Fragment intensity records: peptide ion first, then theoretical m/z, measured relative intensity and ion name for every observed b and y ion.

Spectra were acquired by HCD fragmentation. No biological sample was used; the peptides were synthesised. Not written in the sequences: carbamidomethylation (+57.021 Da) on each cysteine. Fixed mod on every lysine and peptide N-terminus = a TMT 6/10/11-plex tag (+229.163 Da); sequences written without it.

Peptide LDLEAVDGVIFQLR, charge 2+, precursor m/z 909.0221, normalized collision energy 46
- 175.119:48 y1
- 288.203:9 y2
- 343.254:23 b1
- 416.262:6 y3
- 458.281:100 b2
- 563.330:7 y4
- 571.365:19 b3
- 676.414:3 y5
- 700.408:49 b4
- 771.445:37 b5
- 775.482:1 y6
- 832.504:41 y7
- 870.513:8 b6
- 947.531:2 y8
- 985.540:14 b7
- 1042.562:20 b8
- 1046.599:1 y9
- 1117.636:4 y10
- 1141.630:4 b9
- 1246.679:1 y11
- 1359.763:3 y12

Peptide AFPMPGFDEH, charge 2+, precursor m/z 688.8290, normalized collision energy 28
- 156.077:100 y1
- 285.119:35 y2
- 301.207:16 b1
- 400.146:21 y3
- 448.276:42 b2
- 545.328:5 b3
- 547.215:7 y4
- 604.236:5 y5
- 676.369:96 b4
- 701.289:63 y6
- 773.422:2 b5
- 830.443:11 b6
- 832.329:2 y7
- 929.382:12 y8
- 977.512:12 b7
- 1076.451:5 y9
- 1092.539:37 b8
- 1221.581:53 b9

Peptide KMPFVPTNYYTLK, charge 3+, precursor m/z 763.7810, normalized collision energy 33
- 294.218:3 b1++
- 359.738:13 b2++
- 376.276:27 y1
- 408.264:3 b3++
- 481.799:75 b4++
- 489.360:21 y2
- 531.333:100 b5++
- 579.859:3 b6++
- 587.428:6 b1
- 590.407:33 y3
- 614.842:10 y8++
- 630.383:10 b7++
- 664.377:1 y9++
- 687.404:17 b8++
- 718.469:6 b2
- 753.471:22 y4
- 768.936:11 b9++
- 850.468:2 b10++
- 900.992:1 b11++
- 916.534:7 y5
- 962.590:7 b4
- 1030.577:6 y6
- 1061.658:16 b5
- 1131.625:3 y7
- 1228.677:14 y8

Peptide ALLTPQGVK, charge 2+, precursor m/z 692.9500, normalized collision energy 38
- 301.207:56 b1
- 376.276:41 y1
- 379.242:6 y5++
- 414.291:64 b2
- 475.344:7 y2
- 527.375:60 b3
- 532.366:26 y3
- 628.423:58 b4
- 660.424:9 y4
- 757.477:100 y5
- 853.534:4 b6
- 858.525:25 y6
- 910.556:5 b7
- 971.609:11 y7
- 1009.624:4 b8
- 1084.693:7 y8

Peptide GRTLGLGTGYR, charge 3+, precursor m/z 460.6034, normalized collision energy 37
- 175.119:64 y1
- 222.150:23 b2++
- 248.629:3 y4++
- 272.674:7 b3++
- 287.192:4 b1
- 329.216:2 b4++
- 338.182:4 y2
- 357.727:12 b5++
- 395.204:21 y3
- 414.269:6 b6++
- 442.779:15 b7++
- 443.293:6 b2
- 493.303:18 b8++
- 496.251:17 y4
- 521.814:82 b9++
- 547.309:2 y10++
- 553.273:100 y5
- 603.346:24 b10++
- 666.357:23 y6
- 714.446:3 b5
- 723.378:61 y7
- 827.530:1 b6
- 836.462:19 y8
- 884.552:2 b7
- 937.510:14 y9
- 1042.621:11 b9

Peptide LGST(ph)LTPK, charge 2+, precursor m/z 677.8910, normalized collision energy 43
- 343.254:25 b1
- 376.276:22 y1
- 400.276:23 b2
- 473.328:100 y2
- 487.308:10 b3
- 574.376:12 y3
- 687.460:5 y4